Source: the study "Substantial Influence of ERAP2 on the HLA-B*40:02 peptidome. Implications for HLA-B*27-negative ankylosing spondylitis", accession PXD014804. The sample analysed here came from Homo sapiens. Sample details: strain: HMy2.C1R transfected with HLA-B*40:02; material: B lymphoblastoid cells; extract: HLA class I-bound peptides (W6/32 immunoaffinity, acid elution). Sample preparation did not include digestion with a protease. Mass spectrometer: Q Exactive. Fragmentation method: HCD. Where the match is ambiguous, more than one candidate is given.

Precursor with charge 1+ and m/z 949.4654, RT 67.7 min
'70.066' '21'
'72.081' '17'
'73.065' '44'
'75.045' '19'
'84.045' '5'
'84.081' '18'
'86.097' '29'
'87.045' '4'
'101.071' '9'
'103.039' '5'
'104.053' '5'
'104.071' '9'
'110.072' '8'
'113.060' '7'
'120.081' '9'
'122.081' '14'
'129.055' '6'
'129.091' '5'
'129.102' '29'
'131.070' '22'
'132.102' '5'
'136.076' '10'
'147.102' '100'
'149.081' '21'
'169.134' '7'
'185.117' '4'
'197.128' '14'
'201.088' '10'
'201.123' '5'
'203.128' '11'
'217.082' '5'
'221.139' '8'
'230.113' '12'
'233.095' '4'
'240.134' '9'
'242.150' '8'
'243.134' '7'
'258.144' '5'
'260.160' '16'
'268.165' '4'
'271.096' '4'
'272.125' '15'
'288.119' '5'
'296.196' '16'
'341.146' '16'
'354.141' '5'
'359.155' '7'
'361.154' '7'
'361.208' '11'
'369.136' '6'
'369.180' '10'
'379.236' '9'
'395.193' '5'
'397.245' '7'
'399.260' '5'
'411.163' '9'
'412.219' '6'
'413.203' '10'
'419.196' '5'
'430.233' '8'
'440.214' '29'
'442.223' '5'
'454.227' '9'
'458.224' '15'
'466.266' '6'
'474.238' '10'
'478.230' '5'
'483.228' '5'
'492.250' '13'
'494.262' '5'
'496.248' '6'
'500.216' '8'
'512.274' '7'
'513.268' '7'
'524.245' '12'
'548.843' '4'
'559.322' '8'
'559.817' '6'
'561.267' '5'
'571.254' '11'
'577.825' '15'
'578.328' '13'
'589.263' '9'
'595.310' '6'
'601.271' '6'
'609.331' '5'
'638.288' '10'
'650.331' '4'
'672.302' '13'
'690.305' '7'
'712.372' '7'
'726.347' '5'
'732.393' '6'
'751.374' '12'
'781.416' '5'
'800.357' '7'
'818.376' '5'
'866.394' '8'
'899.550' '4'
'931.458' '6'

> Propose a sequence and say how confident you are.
{"AEASVMTQL": 0.99}

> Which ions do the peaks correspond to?
imm(V) at 72.08, imm(E-H2O) at 84.05, imm(L/I) at 86.10, imm(Q) at 101.07, imm(M) at 104.05, y1 at 132.10, b2 at 201.09, internal-ASV-H2O at 240.13, y2-H2O at 242.15, internal-ASV at 258.14, y2 at 260.16, b3 at 272.13, internal-EAS at 288.12, b4-H2O at 341.15, b4 at 359.16, internal-MTQ at 361.15, y3 at 361.21, internal-SVMT at 419.20, b5-H2O at 440.21, b5 at 458.22, y4-H2O at 474.24, y4 at 492.25, a6 at 561.27, b6-H2O at 571.25, b6 at 589.26, b7-H2O at 672.30, b7 at 690.31, b8-H2O at 800.36, b8 at 818.38, precursor-H2O at 931.46

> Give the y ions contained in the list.
y1, y2, y3 and y4.

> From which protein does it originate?
Tyrosine-protein kinase CSK (CSK, P41240), residues 235 to 243.